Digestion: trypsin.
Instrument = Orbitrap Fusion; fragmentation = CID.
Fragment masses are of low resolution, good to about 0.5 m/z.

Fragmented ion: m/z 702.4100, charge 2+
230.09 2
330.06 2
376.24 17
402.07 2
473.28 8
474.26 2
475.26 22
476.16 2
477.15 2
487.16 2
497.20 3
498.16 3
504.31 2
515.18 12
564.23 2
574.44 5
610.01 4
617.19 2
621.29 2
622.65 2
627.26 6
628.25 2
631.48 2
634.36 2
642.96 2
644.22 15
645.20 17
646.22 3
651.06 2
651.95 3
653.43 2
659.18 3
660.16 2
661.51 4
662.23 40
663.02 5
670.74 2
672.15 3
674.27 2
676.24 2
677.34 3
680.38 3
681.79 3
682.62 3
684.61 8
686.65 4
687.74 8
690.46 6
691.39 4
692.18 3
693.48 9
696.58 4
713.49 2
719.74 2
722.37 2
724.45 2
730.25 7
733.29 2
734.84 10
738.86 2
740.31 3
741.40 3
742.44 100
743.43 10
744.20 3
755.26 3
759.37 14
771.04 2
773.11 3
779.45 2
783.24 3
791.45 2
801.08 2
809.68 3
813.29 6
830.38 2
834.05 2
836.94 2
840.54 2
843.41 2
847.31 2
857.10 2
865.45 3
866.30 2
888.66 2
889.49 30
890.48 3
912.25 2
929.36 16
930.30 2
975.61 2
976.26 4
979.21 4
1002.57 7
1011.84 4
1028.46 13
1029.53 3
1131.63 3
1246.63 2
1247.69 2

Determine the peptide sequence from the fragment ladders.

The neutral mass calculated from the precursor m/z 702.4100 and charge 2+ is 1402.805 Da.

Series: y; read from: C-terminus; start: water plus a proton (19.018):
y1 376.24: +357.22 = K(+229.16)
y2 475.26: +99.02 = V
y3 574.44: +99.18 = V
y5 742.44: +168.00 = a mass that would fit A + P
y6 889.49: +147.05 = F
y7 1002.57: +113.08 = L/I
y8 1131.63: +129.06 = E
Between the last y ion and the whole peptide (MH+): 272.18 = a gap of unknown composition

b ladder from the N-terminus, baseline proton = 1.007:
b 515.18: +514.17 = a gap of unknown composition
b 662.23: +147.05 = F
b 759.37: +97.14 = P
b 830.38: +71.01 = A
b 929.36: +98.98 = V
b 1028.46: +99.10 = V
Last b ion to MH+ minus water: 357.34 = K(+229.16)

Combined: {272.18}ELFPAVVK[+229.1629]. These steps give only the mass of each gap. Leu and Ile weigh the same, so both are written L.

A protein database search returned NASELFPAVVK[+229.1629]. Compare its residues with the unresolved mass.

NAS weighs 272.112, for the gap of 272.18.
The peptide's calculated mass is 1402.802 Da.

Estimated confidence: 0.99
Fragment assignments:
376.24	y1
475.26	y2
476.16	y2+i
487.16	a5
497.20	b5-18
515.18	b5
574.44	y3
644.22	b6-18
645.20	b6-17
646.22	b6-17+i
662.23	b6
693.48	parent-18^2
742.44	y5
743.43	y5+i
759.37	b7
813.29	b8-17
830.38	b8
889.49	y6
890.48	y6+i
929.36	b9
930.30	b9+i
1002.57	y7
1028.46	b10
1029.53	b10+i
1131.63	y8